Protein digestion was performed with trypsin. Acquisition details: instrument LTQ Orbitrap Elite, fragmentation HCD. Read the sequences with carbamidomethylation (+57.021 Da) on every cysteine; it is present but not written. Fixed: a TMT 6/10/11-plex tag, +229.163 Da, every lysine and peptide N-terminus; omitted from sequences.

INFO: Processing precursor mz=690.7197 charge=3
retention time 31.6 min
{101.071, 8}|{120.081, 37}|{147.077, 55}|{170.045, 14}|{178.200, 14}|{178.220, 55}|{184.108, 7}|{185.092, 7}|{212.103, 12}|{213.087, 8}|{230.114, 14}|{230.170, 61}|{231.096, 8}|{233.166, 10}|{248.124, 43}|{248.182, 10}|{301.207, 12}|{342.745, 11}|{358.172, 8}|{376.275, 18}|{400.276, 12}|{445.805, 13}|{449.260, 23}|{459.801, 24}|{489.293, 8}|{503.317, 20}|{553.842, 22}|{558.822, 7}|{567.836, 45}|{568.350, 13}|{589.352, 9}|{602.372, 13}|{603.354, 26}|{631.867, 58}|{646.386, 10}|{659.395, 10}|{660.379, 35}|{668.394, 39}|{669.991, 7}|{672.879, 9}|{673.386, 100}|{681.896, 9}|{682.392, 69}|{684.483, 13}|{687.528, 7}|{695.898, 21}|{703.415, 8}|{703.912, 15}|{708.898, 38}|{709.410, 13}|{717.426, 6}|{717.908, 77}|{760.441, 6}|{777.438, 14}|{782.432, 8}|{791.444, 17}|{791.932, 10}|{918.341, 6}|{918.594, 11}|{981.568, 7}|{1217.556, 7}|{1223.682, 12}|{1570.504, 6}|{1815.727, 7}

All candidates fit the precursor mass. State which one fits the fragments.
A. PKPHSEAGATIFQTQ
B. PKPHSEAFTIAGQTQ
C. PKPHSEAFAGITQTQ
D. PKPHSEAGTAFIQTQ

D (PKPHSEAGTAFIQTQ). Tally of matched b and y ions: 11 for A, 9 for B, 9 for C and 13 for D.

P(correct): 99%
Assignments:
mz,ion
101.07,imm Q
120.08,imm F
147.08,y(1)
230.11,y(2)-H2O
230.17,tag ion
231.10,y(2)-NH3
248.12,y(2)
342.75,b(2)(2+)
358.17,y(3)-H2O
459.80,b(4)(2+)
503.32,b(5)(2+)
567.84,b(6)(2+)
603.35,b(7)(2+)
631.87,b(8)(2+)
673.39,b(9)-H2O(2+)
682.39,b(9)(2+)
684.48,b(2)
708.90,b(10)-H2O(2+)
717.91,b(10)(2+)
782.43,b(11)-H2O(2+)
791.44,b(11)(2+)
918.59,b(4)